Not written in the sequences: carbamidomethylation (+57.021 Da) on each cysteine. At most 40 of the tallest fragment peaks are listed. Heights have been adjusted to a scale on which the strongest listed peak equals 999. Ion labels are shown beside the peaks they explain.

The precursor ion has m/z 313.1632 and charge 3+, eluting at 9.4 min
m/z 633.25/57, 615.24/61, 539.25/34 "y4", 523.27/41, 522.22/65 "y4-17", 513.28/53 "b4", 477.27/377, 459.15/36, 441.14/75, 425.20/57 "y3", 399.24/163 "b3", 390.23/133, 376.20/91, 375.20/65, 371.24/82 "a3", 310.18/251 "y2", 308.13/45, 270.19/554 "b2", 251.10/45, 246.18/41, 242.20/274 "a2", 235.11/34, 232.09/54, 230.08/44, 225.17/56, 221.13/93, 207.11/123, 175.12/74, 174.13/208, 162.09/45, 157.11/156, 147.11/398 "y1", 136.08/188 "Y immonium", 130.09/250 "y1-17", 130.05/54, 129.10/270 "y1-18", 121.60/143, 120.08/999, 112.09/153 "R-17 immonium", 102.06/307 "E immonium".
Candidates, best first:
- RLENDYK (confidence 99%)
Elemental formula: C40H64N12O14 | Calculated monoisotopic mass: 936.4665 Da | Bond coverage: 5 of 6 | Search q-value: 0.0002 | Protein match: Glycine cleavage system P protein (AXG93_1062s1130, A0A176W5Y8) | Position in protein: 872-878 | Organism: Marchantia polymorpha | Residues the ladder does not order: R1-L2

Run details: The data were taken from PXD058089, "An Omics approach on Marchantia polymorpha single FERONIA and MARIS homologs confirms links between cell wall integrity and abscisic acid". The sample was sourced from Marchantia polymorpha. Conditions of this sample: run type: fraction series; material: thallus with rhizoids; pooled conditions: Tak-1, Tak-2, Mpfer-1, Mpmri-1; extract: strong cation exchange fractionation; fraction: SCX fraction 8. Enzymatic digestion was performed using trypsin. Instrument and fragmentation method: Q Exactive Plus, HCD.